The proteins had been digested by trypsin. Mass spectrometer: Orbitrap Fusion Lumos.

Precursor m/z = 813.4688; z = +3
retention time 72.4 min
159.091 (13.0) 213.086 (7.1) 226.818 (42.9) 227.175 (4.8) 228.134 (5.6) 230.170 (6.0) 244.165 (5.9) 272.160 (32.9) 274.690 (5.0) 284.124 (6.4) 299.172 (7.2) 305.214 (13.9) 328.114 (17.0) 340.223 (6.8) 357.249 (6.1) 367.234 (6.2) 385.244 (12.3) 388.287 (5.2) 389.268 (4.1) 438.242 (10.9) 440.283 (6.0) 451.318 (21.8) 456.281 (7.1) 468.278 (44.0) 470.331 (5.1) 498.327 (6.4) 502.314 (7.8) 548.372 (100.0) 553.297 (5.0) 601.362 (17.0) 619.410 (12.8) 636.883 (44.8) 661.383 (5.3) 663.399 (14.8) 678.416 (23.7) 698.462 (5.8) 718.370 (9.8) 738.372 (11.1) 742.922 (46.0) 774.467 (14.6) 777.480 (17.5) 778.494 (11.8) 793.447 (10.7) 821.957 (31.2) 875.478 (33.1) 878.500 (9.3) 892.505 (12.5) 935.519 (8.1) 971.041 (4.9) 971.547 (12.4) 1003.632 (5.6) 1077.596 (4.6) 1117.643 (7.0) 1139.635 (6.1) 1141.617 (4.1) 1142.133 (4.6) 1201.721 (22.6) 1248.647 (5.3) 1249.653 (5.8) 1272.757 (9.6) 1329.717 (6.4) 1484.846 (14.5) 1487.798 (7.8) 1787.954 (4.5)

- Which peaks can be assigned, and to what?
  244.165,a3
272.160,b3
284.124,internal-PDA
299.172,internal-LAN
305.214,cleaved tag
357.249,a4
367.234,b4-H2O
385.244,b4
389.268,y4 2+
470.331,a5
498.327,b5
502.314,y6 2+
601.362,y8 2+
636.883,y9 2+
742.922,y11 2+
793.447,y12 2+
821.957,y13 2+
878.500,y14 2+
935.519,y15 2+
971.041,y16 2+
1201.721,y8
1272.757,y9
1484.846,y11

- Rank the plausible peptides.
  TGILLANLGTPDAPTPEAVK(tmtpro)R (confidence 99%)